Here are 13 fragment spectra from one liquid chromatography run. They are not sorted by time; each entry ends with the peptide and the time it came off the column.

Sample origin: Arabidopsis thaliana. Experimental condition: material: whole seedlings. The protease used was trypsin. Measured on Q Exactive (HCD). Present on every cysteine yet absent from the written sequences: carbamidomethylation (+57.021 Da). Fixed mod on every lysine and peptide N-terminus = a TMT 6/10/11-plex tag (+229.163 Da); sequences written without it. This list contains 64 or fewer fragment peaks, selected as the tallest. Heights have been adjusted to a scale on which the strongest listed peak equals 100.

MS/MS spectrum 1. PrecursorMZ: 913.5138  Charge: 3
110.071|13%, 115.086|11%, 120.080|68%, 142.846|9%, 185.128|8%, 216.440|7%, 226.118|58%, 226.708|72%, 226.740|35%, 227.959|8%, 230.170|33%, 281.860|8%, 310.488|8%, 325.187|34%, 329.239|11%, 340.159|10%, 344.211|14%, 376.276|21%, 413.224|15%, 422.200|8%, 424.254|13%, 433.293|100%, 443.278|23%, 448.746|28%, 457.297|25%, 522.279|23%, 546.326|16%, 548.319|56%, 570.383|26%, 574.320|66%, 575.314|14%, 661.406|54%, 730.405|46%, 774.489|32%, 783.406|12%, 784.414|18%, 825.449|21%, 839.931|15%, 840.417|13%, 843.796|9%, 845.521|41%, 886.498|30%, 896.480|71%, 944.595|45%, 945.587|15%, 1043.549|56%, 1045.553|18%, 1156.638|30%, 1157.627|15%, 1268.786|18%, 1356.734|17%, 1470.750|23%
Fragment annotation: 376.276 y(1) +K, 433.293 y(2) +G, 548.319 y(3) +D, 661.406 y(4) +L, 774.489 y(5) +L, 845.521 y(6) +A, 944.595 y(7) +V, 1268.786 y(10) +PQV, 329.239 b(1) +V, 443.278 b(2) +N, 574.320 b(3) +M, 825.449 b(6) +PPG, 896.480 b(7) +A, 1043.549 b(8) +F, 1156.638 b(9) +I, 1356.734 b(11) +AE, 1470.750 b(12) +N, 546.326 a(3), 185.128 int IA, 226.118 int PQ, 325.187 int PQV, 340.159 int NPQ, 424.254 int PQVV, 120.080 imm. F, 230.170 whole tag, 575.314 b(3) isotope, 945.587 y(7) isotope, 1157.627 b(9) isotope
Putative peptide: VNMPPGAFIAENPQVVALLDGK - very high
Recorded at 54.1 min

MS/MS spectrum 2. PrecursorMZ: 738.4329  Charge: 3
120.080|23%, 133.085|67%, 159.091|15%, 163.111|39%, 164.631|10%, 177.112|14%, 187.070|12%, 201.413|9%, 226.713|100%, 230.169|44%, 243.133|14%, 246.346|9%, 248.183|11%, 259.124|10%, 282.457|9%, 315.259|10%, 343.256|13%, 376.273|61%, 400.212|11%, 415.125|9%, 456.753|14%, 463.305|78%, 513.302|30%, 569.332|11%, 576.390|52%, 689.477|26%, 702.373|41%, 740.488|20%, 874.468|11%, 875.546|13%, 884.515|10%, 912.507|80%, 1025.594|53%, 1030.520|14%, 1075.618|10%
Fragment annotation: 376.273 y(1) +K, 463.305 y(2) +S, 576.390 y(3) +I, 689.477 y(4) +L, 875.546 y(6) +GE, 1075.618 y(8) +EA, 702.373 b(4), 912.507 b(6) +PL, 1025.594 b(7) +L, 884.515 a(6), 187.070 int GE, 243.133 int LE, 159.091 imm. W, 230.169 whole tag
Putative peptide: WQGTPLLLEAGELISK - very high
Recorded at 55.8 min

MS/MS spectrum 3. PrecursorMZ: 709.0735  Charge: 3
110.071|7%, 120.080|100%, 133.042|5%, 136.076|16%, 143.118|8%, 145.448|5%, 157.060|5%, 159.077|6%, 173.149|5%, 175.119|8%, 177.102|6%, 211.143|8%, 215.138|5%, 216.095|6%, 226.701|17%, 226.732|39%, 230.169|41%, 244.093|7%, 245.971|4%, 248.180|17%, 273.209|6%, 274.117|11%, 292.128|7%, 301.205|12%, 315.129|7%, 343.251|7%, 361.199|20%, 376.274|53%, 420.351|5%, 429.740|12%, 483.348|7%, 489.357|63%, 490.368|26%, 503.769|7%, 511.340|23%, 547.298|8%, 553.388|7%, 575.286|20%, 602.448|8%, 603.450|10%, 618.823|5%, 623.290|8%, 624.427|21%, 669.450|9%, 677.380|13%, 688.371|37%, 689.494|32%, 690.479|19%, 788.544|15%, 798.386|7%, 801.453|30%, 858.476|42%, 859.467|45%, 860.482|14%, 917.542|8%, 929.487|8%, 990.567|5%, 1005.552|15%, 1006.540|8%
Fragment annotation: 376.274 y(1) +K, 489.357 y(2) +L, 602.448 y(3) +I, 788.544 y(5) +VS, 575.286 b(3) +SEE, 688.371 b(4) +I, 801.453 b(5) +I, 858.476 b(6) +G, 1005.552 b(7) +F, 547.298 a(3), 159.077 int SA, 274.117 int GFS-H2O, 292.128 int GFS, 120.080 imm. F, 230.169 whole tag, 490.368 y(2) isotope, 859.467 b(6) isotope, 860.482 b(6) 2nd isotope, 1006.540 b(7) isotope
Putative peptide: SEEIIGFSSSAVSILK - very high
Recorded at 44.4 min

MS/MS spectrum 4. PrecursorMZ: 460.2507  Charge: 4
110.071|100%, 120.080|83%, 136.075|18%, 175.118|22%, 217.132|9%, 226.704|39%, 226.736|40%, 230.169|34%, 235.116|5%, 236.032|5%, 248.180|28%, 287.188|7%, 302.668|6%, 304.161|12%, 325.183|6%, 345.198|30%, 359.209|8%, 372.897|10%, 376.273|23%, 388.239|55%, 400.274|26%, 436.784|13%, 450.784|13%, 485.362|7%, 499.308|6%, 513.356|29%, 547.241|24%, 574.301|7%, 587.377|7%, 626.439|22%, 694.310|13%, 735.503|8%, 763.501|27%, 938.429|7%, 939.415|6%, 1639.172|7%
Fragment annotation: 175.118 y(1) +R, 304.161 y(2) +E, 547.241 y(5) +GGE, 694.310 y(6) +F, 938.429 y(8) +PF, 287.188 b(1) +G, 400.274 b(2) +L, 513.356 b(3) +I, 626.439 b(4) +L, 763.501 b(5) +H, 450.784 b(6)++ +H, 499.308 b(7)++ +P, 485.362 a(3), 735.503 a(5), 235.116 int HP, 110.071 imm. H, 120.080 imm. F, 230.169 whole tag
Putative peptide: GLILHHPFFGGEER - very high
Recorded at 22.2 min

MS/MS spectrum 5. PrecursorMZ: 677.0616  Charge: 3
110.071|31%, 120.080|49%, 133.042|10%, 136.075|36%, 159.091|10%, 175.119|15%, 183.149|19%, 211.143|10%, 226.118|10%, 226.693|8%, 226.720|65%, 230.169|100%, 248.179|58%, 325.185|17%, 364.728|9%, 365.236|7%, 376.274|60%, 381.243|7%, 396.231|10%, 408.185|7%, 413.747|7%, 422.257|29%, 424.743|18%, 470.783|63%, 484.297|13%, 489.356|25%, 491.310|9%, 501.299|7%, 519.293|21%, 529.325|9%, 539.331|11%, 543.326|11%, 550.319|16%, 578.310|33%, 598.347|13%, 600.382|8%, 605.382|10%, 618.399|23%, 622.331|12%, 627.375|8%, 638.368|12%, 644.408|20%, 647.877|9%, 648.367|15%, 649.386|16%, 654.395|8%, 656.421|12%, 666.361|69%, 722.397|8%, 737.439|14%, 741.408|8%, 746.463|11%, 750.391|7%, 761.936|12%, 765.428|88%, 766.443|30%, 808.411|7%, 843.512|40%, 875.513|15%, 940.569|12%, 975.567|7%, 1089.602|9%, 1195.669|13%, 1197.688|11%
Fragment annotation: 376.274 y(1) +K, 489.356 y(2) +L, 618.399 y(3) +E, 746.463 y(4) +Q, 843.512 y(5) +P, 422.257 y(5)++, 940.569 y(6) +P, 470.783 y(6)++, 519.293 b(3) +STT, 666.361 b(4) +F, 765.428 b(5) +V, 975.567 b(7) +PL, 1089.602 b(8) +N, 600.382 y(3)-H2O, 364.728 y(4)-H2O++, 413.747 y(5)-NH3++, 638.368 a(4), 737.439 a(5), 183.149 int PL-CO, 211.143 int PL, 226.118 int PQ, 325.185 int PLN, 120.080 imm. F, 230.169 whole tag, 365.236 y(4)-H2O++ isotope, 766.443 b(5) isotope
Putative peptide: STTFVPLNPPQELK - very high
Recorded at 34.9 min

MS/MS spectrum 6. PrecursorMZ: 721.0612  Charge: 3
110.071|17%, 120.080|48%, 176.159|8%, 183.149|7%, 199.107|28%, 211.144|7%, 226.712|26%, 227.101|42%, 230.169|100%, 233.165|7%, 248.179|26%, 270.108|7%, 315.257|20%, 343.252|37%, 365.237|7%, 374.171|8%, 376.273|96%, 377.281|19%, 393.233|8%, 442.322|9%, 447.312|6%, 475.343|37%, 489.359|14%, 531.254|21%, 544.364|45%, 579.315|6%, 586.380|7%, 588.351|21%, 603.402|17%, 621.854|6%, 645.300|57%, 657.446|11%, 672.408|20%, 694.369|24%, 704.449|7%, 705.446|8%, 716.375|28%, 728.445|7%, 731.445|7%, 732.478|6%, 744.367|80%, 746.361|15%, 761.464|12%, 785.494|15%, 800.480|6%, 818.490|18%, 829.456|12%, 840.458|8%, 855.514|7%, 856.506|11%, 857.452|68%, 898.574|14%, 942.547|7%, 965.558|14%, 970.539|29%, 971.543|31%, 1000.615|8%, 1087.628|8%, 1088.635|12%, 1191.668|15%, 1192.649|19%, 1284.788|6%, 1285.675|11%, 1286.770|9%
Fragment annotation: 376.273 y(1) +K, 475.343 y(2) +V, 603.402 y(3) +Q, 704.449 y(4) +T, 761.464 y(5) +G, 818.490 y(6) +G, 965.558 y(7) +F, 1191.668 y(9) +PE, 531.254 b(3) +EGD, 645.300 b(4) +N, 744.367 b(5) +V, 857.452 b(6) +L, 970.539 b(7) +L, 586.380 y(3)-NH3, 800.480 y(6)-H2O, 716.375 a(5), 829.456 a(6), 942.547 a(7), 183.149 int LP-CO, 199.107 int PE-CO, 211.144 int LP, 227.101 int PE, 374.171 int PEF, 120.080 imm. F, 230.169 whole tag, 377.281 y(1) isotope, 971.543 b(7) isotope
Putative peptide: EGDNVLLPEFGGTQVK - high
Recorded at 35.6 min

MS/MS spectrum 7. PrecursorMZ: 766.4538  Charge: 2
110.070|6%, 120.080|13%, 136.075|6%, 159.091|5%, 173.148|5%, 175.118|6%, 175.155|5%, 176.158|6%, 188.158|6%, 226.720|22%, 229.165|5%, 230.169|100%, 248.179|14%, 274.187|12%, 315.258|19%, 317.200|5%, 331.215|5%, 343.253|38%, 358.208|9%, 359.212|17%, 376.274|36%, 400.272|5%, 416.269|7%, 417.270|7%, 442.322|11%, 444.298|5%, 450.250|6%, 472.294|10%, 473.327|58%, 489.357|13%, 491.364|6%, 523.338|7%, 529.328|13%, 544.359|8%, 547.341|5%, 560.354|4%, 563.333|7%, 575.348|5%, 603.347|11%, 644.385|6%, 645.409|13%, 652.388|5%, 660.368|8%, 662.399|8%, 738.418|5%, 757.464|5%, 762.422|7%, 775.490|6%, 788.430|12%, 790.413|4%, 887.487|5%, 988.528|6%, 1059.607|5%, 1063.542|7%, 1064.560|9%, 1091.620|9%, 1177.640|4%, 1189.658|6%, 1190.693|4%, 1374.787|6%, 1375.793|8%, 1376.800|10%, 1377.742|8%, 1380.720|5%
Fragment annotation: 376.274 y(1) +K, 473.327 y(2) +P, 544.359 y(3) +A, 645.409 y(4) +T, 1189.658 y(8), 343.253 b(1) +I, 529.328 b(2) +W, 660.368 b(3) +M, 788.430 b(4) +Q, 887.487 b(5) +V, 988.528 b(6) +T, 315.258 a(1), 757.464 parent-H2O++, 159.091 imm. W, 230.169 whole tag
Putative peptide: IWMQVTAPK - very high
Recorded at 34.4 min

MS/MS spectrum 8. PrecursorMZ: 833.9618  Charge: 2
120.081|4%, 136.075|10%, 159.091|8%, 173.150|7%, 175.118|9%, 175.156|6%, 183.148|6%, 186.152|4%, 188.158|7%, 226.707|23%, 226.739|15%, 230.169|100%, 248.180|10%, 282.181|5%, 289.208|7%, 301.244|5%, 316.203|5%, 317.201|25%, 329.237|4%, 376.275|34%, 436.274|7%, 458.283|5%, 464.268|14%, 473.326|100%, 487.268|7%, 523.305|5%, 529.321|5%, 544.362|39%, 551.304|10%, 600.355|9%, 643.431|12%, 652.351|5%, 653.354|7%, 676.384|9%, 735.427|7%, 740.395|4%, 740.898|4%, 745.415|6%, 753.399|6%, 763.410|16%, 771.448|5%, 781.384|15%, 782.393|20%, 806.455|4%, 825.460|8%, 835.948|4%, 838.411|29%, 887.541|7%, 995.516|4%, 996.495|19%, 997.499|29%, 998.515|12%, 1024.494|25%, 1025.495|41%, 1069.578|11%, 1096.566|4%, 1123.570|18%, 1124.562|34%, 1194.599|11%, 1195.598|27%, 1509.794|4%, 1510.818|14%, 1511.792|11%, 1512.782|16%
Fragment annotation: 376.275 y(1) +K, 473.326 y(2) +P, 544.362 y(3) +A, 643.431 y(4) +V, 317.201 b(1) +S, 464.268 b(2) +F, 551.304 b(3) +S, 652.351 b(4) +T, 781.384 b(5) +E, 838.411 b(6) +G, 1024.494 b(7) +W, 1123.570 b(8) +V, 1194.599 b(9) +A, 289.208 a(1), 436.274 a(2), 523.305 a(3), 753.399 a(5), 996.495 a(7), 825.460 parent-NH3++, 120.081 imm. F, 159.091 imm. W, 230.169 whole tag
Putative peptide: SFSTEGWVAPK - very high
Recorded at 29.1 min

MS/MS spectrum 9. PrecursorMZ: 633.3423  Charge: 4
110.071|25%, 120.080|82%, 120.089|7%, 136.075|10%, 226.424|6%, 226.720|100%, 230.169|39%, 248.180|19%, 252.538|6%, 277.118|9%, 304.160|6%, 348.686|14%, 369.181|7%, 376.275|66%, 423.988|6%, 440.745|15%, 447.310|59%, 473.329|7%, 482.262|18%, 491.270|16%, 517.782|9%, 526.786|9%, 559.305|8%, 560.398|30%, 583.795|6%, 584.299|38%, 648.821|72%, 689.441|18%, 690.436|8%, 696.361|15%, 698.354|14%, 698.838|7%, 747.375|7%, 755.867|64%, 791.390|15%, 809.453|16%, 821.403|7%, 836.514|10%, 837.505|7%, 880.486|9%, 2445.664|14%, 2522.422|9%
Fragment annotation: 376.275 y(1) +K, 447.310 y(2) +A, 560.398 y(3) +L, 689.441 y(4) +E, 836.514 y(5) +F, 559.305 b(3) +NNT, 696.361 b(4) +H, 348.686 b(4)++, 809.453 b(5) +I, 880.486 b(6) +A, 440.745 b(6)++, 491.270 b(7)++ +T, 526.786 b(8)++ +A, 584.299 b(9)++ +D, 648.821 b(10)++ +E, 698.354 b(11)++ +V, 755.867 b(12)++ +D, 791.390 b(13)++ +A, 482.262 b(7)-H2O++, 517.782 b(8)-H2O++, 277.118 int FE, 110.071 imm. H, 120.080 imm. F, 230.169 whole tag, 690.436 y(4) isotope, 837.505 y(5) isotope
Putative peptide: NNTHIATADEVDALFELAK - very high
Recorded at 41.5 min

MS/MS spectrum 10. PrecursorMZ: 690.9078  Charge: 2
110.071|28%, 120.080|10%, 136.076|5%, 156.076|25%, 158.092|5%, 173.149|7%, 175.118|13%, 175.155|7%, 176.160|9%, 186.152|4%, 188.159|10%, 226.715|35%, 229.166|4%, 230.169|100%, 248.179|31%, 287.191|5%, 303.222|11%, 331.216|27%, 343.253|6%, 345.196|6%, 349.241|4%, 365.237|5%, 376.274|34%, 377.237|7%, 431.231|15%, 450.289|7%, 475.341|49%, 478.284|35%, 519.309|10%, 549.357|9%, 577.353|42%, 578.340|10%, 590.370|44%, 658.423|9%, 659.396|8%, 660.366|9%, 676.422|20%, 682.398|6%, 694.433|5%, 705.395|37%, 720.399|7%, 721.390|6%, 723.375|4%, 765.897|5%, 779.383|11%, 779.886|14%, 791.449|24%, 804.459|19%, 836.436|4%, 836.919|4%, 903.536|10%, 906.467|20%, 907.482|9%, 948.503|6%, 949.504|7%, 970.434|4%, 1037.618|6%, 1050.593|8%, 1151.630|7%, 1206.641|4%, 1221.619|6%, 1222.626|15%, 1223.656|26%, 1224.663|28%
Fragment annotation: 376.274 y(1) +K, 475.341 y(2) +V, 590.370 y(3) +D, 705.395 y(4) +D, 804.459 y(5) +V, 903.536 y(6) +V, 1050.593 y(7) +F, 331.216 b(1) +T, 478.284 b(2) +F, 577.353 b(3) +V, 676.422 b(4) +V, 791.449 b(5) +D, 906.467 b(6) +D, 303.222 a(1), 450.289 a(2), 549.357 a(3), 682.398 parent-NH3++, 120.080 imm. F, 230.169 whole tag, 907.482 b(6) isotope
Putative peptide: TFVVDDVK - very high
Recorded at 24.5 min

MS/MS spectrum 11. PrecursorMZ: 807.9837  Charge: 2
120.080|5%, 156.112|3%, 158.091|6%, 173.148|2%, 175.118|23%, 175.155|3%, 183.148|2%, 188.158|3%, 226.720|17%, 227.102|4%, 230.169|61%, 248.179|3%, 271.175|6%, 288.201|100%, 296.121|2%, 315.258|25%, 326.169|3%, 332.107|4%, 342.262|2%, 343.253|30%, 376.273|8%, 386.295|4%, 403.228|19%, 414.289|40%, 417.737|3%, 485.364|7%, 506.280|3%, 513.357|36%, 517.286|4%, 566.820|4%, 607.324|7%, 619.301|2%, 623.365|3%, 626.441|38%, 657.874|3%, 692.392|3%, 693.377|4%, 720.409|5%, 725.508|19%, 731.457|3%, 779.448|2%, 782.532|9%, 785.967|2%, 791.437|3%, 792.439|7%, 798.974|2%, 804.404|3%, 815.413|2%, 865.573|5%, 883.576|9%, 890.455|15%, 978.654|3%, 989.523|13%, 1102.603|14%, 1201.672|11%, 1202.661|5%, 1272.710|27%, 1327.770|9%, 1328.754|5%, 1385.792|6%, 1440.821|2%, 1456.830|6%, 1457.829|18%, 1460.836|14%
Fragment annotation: 175.118 y(1) +R, 288.201 y(2) +L, 403.228 y(3) +D, 619.301 y(5) +TD, 890.455 y(8) +GTI, 989.523 y(9) +V, 1102.603 y(10) +L, 1201.672 y(11) +V, 1272.710 y(12) +A, 343.253 b(1) +I, 414.289 b(2) +A, 513.357 b(3) +V, 626.441 b(4) +L, 725.508 b(5) +V, 782.532 b(6) +G, 883.576 b(7) +T, 1327.770 b(11), 158.091 y(1)-NH3, 271.175 y(2)-NH3, 865.573 b(7)-H2O, 978.654 b(8)-H2O, 315.258 a(1), 386.295 a(2), 485.364 a(3), 798.974 parent-H2O++, 332.107 int TDD, 230.169 whole tag, 1202.661 y(11) isotope, 1328.754 b(11) isotope
Putative peptide: IAVLVGTITDDLR - very high
Recorded at 52.4 min

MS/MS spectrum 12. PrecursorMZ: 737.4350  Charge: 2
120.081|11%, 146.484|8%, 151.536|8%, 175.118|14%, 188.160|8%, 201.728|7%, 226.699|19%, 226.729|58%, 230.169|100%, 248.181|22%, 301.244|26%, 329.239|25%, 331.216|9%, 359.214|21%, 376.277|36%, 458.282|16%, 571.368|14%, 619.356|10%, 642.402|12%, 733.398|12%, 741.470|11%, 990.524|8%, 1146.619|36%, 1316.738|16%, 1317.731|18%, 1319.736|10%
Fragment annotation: 376.277 y(1) +K, 619.356 y(3) +QD, 733.398 y(4) +N, 359.214 b(1) +E, 458.282 b(2) +V, 571.368 b(3) +I, 642.402 b(4) +A, 741.470 b(5) +V, 331.216 a(1), 230.169 whole tag
Putative peptide: EVIAVNQDK - very high
Recorded at 16.8 min

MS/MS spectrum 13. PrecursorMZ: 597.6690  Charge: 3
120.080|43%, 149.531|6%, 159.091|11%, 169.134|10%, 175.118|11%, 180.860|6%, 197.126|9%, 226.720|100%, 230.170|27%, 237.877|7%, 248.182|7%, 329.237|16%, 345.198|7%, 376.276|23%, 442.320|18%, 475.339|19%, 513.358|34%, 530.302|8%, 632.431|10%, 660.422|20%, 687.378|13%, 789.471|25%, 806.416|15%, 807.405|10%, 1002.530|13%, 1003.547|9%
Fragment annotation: 175.118 y(1) +R, 530.302 y(4) +NLQ, 806.416 y(6) +FE, 1002.530 y(8) +PV, 329.237 b(1) +V, 442.320 b(2) +L, 513.358 b(3) +A, 660.422 b(4) +F, 789.471 b(5) +E, 632.431 a(4), 169.134 int PV-CO, 197.126 int PV, 120.080 imm. F, 230.170 whole tag, 807.405 y(6) isotope, 1003.547 y(8) isotope
Putative peptide: VLAFEPVFENLQR - very high
Recorded at 46.3 min